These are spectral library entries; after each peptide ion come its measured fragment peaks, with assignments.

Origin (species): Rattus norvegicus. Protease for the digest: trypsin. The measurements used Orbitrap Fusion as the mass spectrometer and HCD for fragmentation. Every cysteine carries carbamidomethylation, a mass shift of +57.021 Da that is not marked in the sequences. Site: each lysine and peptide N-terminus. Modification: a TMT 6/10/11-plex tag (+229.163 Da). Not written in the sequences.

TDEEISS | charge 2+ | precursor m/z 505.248
157.0607 : 56
167.0554 : 22
173.1285 : 11 internal-IS-CO
175.0713 : 109 y2-H2O
193.0819 : 122 y2
201.1233 : 15 internal-IS
230.1702 : 51 tag ion
248.1808 : 26
297.6583 : 21
299.0618 : 31
301.0591 : 29
303.2232 : 12 a1
331.2182 : 45 b1
346.9742 : 12
348.2448 : 11
374.2609 : 11
418.9954 : 12
446.2451 : 296 b2
547.2930 : 142 a3
575.2878 : 502 b3
658.3242 : 14
660.3412 : 11
676.3354 : 491 a4
686.3198 : 24 b4-H2O
704.3301 : 999 b4
771.4088 : 15
789.4193 : 90 a5
817.4144 : 67 b5
Confidence: 0.95